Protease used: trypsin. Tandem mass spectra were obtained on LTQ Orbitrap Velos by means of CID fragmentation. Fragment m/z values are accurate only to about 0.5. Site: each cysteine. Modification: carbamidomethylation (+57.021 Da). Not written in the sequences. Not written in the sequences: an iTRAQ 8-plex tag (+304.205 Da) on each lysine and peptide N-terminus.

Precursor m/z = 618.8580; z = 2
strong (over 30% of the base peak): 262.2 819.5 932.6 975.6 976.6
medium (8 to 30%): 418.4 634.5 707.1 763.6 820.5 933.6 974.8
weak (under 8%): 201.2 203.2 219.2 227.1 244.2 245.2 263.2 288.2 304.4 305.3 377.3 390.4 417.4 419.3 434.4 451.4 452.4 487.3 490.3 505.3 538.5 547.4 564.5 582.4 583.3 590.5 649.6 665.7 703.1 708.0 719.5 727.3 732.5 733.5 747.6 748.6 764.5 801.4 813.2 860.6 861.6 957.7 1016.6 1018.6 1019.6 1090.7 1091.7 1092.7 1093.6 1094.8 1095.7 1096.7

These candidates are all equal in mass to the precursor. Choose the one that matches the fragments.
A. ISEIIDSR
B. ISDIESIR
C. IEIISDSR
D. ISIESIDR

Answer: A
Match counts for b and y ions: 12 for A, 6 for B, 7 for C and 7 for D.

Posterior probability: 0.98
Marked peaks: y2-H2O = 244.2 | y2 = 262.2 | a1 = 390.4 | b1 = 418.4 | b1 13C = 419.3 | b2-H2O = 487.3 | y4 = 490.3 | b2 = 505.3 | b3 = 634.5 | y6 = 732.5 | y6 13C = 733.5 | b4 = 747.6 | b4 13C = 748.6 | y7-H2O = 801.4 | y7 = 819.5 | y7 13C = 820.5 | b5 = 860.6 | b5 13C = 861.6 | b6 = 975.6 | b6 13C = 976.6